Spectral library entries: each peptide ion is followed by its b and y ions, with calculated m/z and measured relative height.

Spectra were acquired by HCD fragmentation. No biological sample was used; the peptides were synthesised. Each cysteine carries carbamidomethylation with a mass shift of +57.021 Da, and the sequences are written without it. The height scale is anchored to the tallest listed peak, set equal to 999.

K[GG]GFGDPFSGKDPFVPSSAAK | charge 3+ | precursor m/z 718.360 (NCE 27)
147.11(60) [y1], 218.15(60) [y2], 280.66(10) [y6²⁺], 289.19(10) [y3], 300.17(130) [b2],
376.22(20) [y4], 432.21(20) [b7²⁺], 447.24(180) [b3], 452.25(230) [y9²⁺], 463.25(10) [y5],
475.72(20) [b8²⁺], 504.26(40) [b4], 509.76(50) [y10²⁺], 560.30(649) [y6], 568.28(60) [b10²⁺],
573.81(40) [y11²⁺], 602.32(70) [y12²⁺], 619.28(579) [b5], 625.79(569) [b11²⁺], 645.84(110) [y13²⁺],
659.37(110) [y7], 674.32(50) [b12²⁺], 716.34(40) [b6], 747.85(70) [b13²⁺], 767.90(999) [y15²⁺],
797.39(310) [b14²⁺], 806.44(70) [y8], 825.41(50) [y16²⁺], 853.92(250) [y17²⁺], 863.40(120) [b7],
889.43(10) [b16²⁺], 903.49(599) [y9], 927.46(320) [y18²⁺], 932.95(20) [b17²⁺], 950.44(90) [b8],
955.97(230) [y19²⁺], 968.47(20) [b18²⁺], 1003.98(40) [b19²⁺], 1007.46(70) [b9], 1018.52(260) [y10],
1135.55(30) [b10], 1203.64(30) [y12], 1250.58(70) [b11], 1290.67(20) [y13], 1593.77(10) [b14]

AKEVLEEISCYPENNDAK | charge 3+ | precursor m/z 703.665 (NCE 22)
147.11(10) [y1], 200.14(20) [b2], 218.15(40) [y2], 394.18(470) [y7²⁺], 400.21(10) [b7²⁺],
428.25(30) [b4], 456.76(30) [b8²⁺], 475.71(130) [y8²⁺], 500.27(50) [b9²⁺], 541.33(50) [b5],
555.73(80) [y9²⁺], 561.26(40) [y5], 580.29(60) [b10²⁺], 599.25(100) [y10²⁺], 655.79(30) [y11²⁺],
661.82(100) [b11²⁺], 670.38(60) [b6], 690.31(50) [y6], 720.31(30) [y12²⁺], 784.83(20) [y13²⁺],
787.36(999) [y7], 799.42(110) [b7], 841.37(20) [y14²⁺], 912.50(90) [b8], 950.42(140) [y8],
999.54(40) [b9], 1110.45(50) [y9], 1159.57(80) [b10], 1197.48(60) [y10], 1322.63(80) [b11]

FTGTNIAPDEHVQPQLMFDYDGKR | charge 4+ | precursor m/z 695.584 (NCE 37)
159.09(60) [y4³⁺], 175.12(340) [y1], 180.62(20) [y3²⁺], 238.13(20) [y4²⁺], 249.12(260) [b2],
303.21(30) [y2], 306.14(30) [b3], 319.67(80) [y5²⁺], 360.24(999) [y3], 377.18(60) [y6²⁺],
407.19(40) [b4], 450.71(80) [y7²⁺], 475.26(220) [y4], 516.23(80) [y8²⁺], 521.24(100) [b5],
572.78(20) [y9²⁺], 592.27(20) [b11²⁺], 634.32(90) [b6], 638.33(699) [y5], 685.33(70) [y11²⁺],
692.33(20) [y17³⁺], 705.36(40) [b7], 705.84(20) [b13²⁺], 749.36(40) [y12²⁺], 753.35(529) [y6],
754.36(230) [b14²⁺], 818.39(20) [b15²⁺], 867.43(40) [y14²⁺], 900.42(739) [y7], 931.95(30) [y15²⁺],
989.46(30) [y16²⁺], 1031.46(460) [y8], 1037.99(70) [y17²⁺], 1073.50(100) [y18²⁺], 1144.55(220) [y9],
1272.60(40) [y10], 1369.66(420) [y11], 1410.66(20) [b13], 1497.72(110) [y12], 1596.78(60) [y13]

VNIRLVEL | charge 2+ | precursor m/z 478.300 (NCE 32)
132.10(749) [y1], 214.12(360) [b2], 242.16(50) [b4²⁺], 261.14(70) [y2], 298.70(60) [b5²⁺],
327.20(30) [b3], 348.23(10) [b6²⁺], 483.30(330) [b4], 596.39(629) [b5], 629.40(380) [y5],
695.46(939) [b6], 742.48(719) [y6], 824.50(999) [b7], 856.53(929) [y7]